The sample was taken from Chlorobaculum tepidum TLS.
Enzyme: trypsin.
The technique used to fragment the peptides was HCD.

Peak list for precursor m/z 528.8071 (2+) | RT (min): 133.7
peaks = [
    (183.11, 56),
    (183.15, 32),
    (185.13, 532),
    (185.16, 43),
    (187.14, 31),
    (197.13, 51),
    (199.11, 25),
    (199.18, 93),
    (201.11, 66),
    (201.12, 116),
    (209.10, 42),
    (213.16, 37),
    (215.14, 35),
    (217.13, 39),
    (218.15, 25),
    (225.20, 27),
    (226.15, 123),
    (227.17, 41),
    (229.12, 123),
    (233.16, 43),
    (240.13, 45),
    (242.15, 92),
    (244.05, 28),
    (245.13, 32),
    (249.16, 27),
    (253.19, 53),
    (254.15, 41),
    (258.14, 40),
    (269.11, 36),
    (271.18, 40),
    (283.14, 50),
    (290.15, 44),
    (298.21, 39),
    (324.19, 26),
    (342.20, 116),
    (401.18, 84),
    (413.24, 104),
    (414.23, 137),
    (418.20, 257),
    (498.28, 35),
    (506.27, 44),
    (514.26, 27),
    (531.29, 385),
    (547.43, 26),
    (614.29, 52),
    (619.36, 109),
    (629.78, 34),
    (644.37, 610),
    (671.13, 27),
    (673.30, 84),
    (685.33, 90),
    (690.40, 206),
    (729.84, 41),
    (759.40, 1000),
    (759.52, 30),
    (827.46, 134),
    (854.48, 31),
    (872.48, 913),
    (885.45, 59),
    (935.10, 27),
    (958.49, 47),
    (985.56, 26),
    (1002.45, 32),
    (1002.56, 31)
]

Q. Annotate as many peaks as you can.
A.
y2 +DR: 290.15
y3 +Q: 418.20
y4 +I: 531.29
y5 +L: 644.37
y6 +D: 759.40
y7 +L: 872.48
y8 +L: 985.56
b2 +AL: 185.13
b3 +L: 298.21
b4 +D: 413.24
y3-NH3: 401.18
y4-NH3: 514.26
y7-H2O: 854.48
internal LL-CO: 199.18
internal LD-CO: 201.12
internal LL: 227.17
internal LD: 229.12
internal IQ: 242.15
internal LLD: 342.20

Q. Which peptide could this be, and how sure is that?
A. ALLDLIQDR [confident, 99%]

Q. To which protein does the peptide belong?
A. CobN protein, putative (CT0422, Q8KFA5), residues 325 to 333.

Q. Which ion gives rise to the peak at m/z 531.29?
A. What appears at m/z 531.29 is y4, namely the last 4 residues (IQDR), charge 1+.

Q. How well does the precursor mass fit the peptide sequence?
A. Theoretical m/z 528.8060; mass error +2.0 ppm.